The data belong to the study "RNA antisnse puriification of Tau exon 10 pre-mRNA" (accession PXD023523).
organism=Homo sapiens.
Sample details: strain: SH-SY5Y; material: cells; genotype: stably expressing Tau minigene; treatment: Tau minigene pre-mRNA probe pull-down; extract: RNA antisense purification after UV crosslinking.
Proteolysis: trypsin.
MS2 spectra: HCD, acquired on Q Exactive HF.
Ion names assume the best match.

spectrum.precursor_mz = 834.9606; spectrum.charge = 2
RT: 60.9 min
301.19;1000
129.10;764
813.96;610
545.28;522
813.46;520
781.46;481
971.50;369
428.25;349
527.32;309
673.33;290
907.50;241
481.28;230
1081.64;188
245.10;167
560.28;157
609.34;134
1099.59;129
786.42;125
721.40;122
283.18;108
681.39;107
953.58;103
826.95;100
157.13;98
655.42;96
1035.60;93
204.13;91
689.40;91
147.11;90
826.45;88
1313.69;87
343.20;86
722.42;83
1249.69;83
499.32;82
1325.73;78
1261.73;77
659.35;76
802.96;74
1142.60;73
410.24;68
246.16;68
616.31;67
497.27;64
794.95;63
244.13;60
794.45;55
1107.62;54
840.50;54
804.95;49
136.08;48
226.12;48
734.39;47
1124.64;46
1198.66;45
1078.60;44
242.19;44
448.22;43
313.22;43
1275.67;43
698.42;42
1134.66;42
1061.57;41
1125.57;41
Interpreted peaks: y1 147.11, y2 204.13, y3 301.19, y4 448.22, y5 545.28, y6 616.31, y7 673.33, y8 786.42, y10 971.50, y11 1142.60, b3 313.22, b4 428.25, b5 527.32, b6 698.42, b11 1124.64, y1-18 129.10, y3-18 283.18, y5-64 481.28, y7-64 609.34, y8-64 722.42, y10-64 907.50, y11-64 1078.60, y11-17 1125.57, y14-17(2+) 734.39, b4-18 410.24, b6-17 681.39, b10-18 1035.60, b11-17 1107.62, a2 157.13, a5 499.32, parent-64(2+) 802.96, parent-17(2+) 826.45, internal GAP 226.12, internal LK 242.19, internal KD 244.13, internal PM(ox) 245.10, internal KDV 343.20, parent-17(2+) iso1 826.95
Sequences that fit: {"ALKDVK(carb)GQIGAPM(ox)PGK": "90%"}
PTMs: carbamylation on K6 and oxidation on M13 | Molecular formula: C72H125N21O22S | Matched intensity: 65% | Backbone bonds with an ion: 12 of 15 | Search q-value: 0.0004 | Source protein: Pyruvate carboxylase, mitochondrial (PC, P11498) | Location: 1104-1119 | Protein's organism: Homo sapiens | Precursor neutral mass: 1667.907 Da | Order not shown by the fragments: A1-K3, G7-Q8